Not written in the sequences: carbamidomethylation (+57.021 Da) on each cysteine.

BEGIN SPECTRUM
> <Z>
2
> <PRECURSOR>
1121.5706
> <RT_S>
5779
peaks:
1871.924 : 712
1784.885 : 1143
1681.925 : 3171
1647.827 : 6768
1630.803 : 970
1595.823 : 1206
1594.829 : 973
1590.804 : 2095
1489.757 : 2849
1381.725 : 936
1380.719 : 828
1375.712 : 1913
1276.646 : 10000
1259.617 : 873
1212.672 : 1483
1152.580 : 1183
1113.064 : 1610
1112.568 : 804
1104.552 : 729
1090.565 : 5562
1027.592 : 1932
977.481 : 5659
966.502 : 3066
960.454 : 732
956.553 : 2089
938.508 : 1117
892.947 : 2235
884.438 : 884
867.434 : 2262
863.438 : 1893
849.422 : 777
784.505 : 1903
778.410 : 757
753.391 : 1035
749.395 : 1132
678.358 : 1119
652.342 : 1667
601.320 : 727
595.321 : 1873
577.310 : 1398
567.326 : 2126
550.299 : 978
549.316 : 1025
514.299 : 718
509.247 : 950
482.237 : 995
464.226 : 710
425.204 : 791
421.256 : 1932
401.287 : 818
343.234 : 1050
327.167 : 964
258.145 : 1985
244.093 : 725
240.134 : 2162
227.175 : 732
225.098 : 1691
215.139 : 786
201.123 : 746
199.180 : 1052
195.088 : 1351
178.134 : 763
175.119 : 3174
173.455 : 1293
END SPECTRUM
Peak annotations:
y1 175.119
int(HG) 195.088
b2 201.123
int(SH) 225.098
b3-H2O 240.134
b3 258.145
y3 421.256
y4 550.299
a6 567.326
b6-H2O 577.310
b6 595.321
b7 652.342
y5 678.358
y6 749.395
b8 753.391
b9-H2O 849.422
y7 863.438
b9 867.434
y15-NH3^2+ 884.438
y15^2+ 892.947
a10 938.508
y8-NH3 960.454
b10 966.502
y8 977.481
y9 1090.565
p-H2O^2+ 1112.568
p-NH3^2+ 1113.064
b11 1152.580
y10-NH3 1259.617
y10 1276.646
y11 1375.712
y12 1489.757
y13 1590.804
y14-NH3 1630.803
y14 1647.827
y15 1784.885
y16 1871.924
Putative peptide: ISGLSHGTNVWLNNAQEFVR
Match confidence: 99%
Other contenders: -
Calculated mass: 2241.1291 Da
Precursor mass error: -1.1 ppm
Bonds covered: 17 of 19
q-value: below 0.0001
Protein match: DNA polymerase III PolC-type (polC, D5RFY0)
Taxon: Fusobacterium nucleatum
Precursor neutral mass: 2241.127 Da

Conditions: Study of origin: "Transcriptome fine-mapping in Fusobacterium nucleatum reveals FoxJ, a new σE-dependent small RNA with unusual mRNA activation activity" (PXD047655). The sample material stems from Fusobacterium nucleatum subsp. nucleatum ATCC 23726. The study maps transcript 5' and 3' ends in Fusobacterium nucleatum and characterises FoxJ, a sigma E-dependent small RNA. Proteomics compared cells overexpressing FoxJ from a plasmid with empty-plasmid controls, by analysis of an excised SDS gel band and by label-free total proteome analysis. Sample details: strain: ATCC 23726; material: cells; genome: NZ_CP028109.1. The digest was prepared with trypsin. Acquisition: HCD on Orbitrap Fusion.